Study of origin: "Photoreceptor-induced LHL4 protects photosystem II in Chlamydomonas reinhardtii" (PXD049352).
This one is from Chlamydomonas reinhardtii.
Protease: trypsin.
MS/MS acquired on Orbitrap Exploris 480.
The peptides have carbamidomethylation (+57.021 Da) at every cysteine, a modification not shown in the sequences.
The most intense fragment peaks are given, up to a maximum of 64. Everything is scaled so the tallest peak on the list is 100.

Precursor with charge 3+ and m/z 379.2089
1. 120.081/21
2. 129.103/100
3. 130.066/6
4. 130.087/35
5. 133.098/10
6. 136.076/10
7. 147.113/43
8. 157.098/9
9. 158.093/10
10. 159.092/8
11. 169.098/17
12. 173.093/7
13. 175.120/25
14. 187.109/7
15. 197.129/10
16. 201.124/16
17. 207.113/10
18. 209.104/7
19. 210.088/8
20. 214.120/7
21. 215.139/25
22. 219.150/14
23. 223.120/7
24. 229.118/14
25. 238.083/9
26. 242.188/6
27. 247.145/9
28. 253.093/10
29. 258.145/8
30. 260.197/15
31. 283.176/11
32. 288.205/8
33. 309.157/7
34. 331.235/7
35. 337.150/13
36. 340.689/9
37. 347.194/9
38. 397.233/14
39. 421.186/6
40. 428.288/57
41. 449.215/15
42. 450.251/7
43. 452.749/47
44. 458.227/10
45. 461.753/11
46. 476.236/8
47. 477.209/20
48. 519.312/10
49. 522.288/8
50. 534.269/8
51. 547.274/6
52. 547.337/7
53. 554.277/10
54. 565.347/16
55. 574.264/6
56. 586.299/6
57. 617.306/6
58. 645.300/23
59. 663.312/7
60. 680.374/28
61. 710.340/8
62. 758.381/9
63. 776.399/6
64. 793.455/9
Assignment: GGVELDHPALK [almost certain]
PTMs: none | Formula: C50H82N14O16 | Theoretical neutral mass: 1134.6033 Da | Error: +1.4 ppm | Matched intensity: 45% | Neutral mass: 1134.605 Da | Residues whose order the peaks leave open: G1-V3
Peak labels:
| m/z | ion |
|---|---|
| 129.10 | y1-H2O |
| 130.09 | y1-NH3 |
| 147.11 | y1 |
| 214.12 | b3 |
| 260.20 | y2 |
| 283.18 | y5(2+) |
| 331.24 | y3 |
| 340.69 | y6(2+) |
| 397.23 | y7(2+) |
| 421.19 | DHPA internal |
| 428.29 | y4 |
| 452.75 | y8-H2O(2+) |
| 461.75 | y8(2+) |
| 565.35 | y5 |
| 680.37 | y6 |
| 793.46 | y7 |
Further peaks fit a co-eluting peptide: LKWYAEAEK, charge 3, m/z 379.87; its peaks: b2 242.19, y3 347.19, y4 476.24, y5 547.27, y6 710.34